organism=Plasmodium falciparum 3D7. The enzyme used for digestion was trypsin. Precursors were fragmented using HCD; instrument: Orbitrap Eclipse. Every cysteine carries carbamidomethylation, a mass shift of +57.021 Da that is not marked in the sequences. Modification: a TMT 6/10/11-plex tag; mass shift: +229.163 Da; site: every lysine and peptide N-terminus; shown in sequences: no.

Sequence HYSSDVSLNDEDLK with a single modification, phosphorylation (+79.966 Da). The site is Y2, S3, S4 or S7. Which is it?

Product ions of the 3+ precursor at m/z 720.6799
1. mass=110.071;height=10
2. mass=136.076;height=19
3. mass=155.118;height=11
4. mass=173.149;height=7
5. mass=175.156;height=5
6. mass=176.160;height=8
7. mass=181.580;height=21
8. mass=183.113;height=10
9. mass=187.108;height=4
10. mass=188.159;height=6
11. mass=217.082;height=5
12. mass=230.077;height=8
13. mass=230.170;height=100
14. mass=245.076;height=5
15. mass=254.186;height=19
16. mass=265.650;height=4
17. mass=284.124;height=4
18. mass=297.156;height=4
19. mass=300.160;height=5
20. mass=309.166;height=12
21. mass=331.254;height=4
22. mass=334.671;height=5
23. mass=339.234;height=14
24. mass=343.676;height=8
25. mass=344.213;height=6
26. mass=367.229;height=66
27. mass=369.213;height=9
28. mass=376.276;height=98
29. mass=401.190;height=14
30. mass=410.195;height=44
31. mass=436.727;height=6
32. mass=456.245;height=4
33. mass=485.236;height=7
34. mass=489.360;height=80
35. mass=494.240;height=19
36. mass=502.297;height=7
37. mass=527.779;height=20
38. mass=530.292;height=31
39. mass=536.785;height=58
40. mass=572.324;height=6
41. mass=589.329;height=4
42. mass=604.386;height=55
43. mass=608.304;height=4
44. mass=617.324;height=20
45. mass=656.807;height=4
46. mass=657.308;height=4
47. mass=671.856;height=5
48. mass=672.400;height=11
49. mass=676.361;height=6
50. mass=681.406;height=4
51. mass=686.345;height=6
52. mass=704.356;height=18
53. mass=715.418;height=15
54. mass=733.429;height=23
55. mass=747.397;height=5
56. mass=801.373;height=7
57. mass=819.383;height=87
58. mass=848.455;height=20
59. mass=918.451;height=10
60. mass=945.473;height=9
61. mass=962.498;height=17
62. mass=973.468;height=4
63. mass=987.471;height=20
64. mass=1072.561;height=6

A modification at S7 accounts for b5++ at 410.195, b4 at 704.356 and b5 at 819.383, whereas one at S4 does not. The signal assigned to b5++ at 410.195, b3 at 617.324 and b5 at 819.383 is compatible with S7 and not with S3. The evidence from b5++ at 410.195, b2 at 530.292 and b5 at 819.383 fits S7 and not Y2. The residue carrying it is S7: HYSSDVS[+79.9663]LNDEDLK.

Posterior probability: 99%
Peak assignments: 110.071 (imm H); 136.076 (imm Y); 217.082 (internal-DE-CO); 230.077 (internal-ND); 230.170 (intact tag); 245.076 (internal-DE); 265.650 (b2++); 300.160 (b3-H2O++); 309.166 (b3++); 339.234 (a1); 343.676 (b4-H2O++); 367.229 (b1); 376.276 (y1); 401.190 (b5-H2O++); 410.195 (b5++); 489.360 (y2); 494.240 (b7-H3PO4++); 502.297 (a2); 530.292 (b2); 589.329 (a3); 604.386 (y3); 617.324 (b3); 676.361 (a4); 686.345 (b4-H2O); 704.356 (b4); 715.418 (y4-H2O); 733.429 (y4); 801.373 (b5-H2O); 819.383 (b5); 848.455 (y5); 918.451 (b6); 945.473 (y6-NH3); 962.498 (y6); 987.471 (b7-H3PO4)